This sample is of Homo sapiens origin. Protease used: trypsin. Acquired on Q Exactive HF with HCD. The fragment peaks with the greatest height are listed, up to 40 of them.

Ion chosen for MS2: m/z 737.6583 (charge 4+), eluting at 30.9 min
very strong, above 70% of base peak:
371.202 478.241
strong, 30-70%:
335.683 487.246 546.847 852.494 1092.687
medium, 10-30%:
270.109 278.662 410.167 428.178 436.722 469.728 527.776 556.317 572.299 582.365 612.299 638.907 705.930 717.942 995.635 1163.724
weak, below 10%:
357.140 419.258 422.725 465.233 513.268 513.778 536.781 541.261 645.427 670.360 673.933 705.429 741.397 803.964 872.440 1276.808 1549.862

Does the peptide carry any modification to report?
Yes. On the peptide: a TMTpro tag on the N-terminus and a TMTpro tag on K23.

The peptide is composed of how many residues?
The peptide is 23 residues long.

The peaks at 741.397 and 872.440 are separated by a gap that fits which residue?
Gap: 131.043 | Match: methionine (M) | Residue mass: 131.040

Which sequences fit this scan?
(+304.21)-NHNAMTVATPGDSAIAPPPRPPK(+304.21), confident

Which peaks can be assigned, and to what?
270.109 → internal PGD
278.662 → b2^2
335.683 → b3^2
357.140 → internal PGDS
371.202 → b4^2
419.258 → b1
428.178 → internal PGDSA
436.722 → b5^2
478.241 → b6-H2O^2
487.246 → b6^2
527.776 → b7-H2O^2
536.781 → b7^2
541.261 → internal PGDSAI
546.847 → y7^2
556.317 → b2
572.299 → b8^2
582.365 → y8^2
638.907 → y9^2
645.427 → y3
670.360 → b3
717.942 → y11^2
741.397 → b4
803.964 → y13^2
852.494 → y14^2
872.440 → b5
995.635 → y6
1092.687 → y7
1163.724 → y8
1276.808 → y9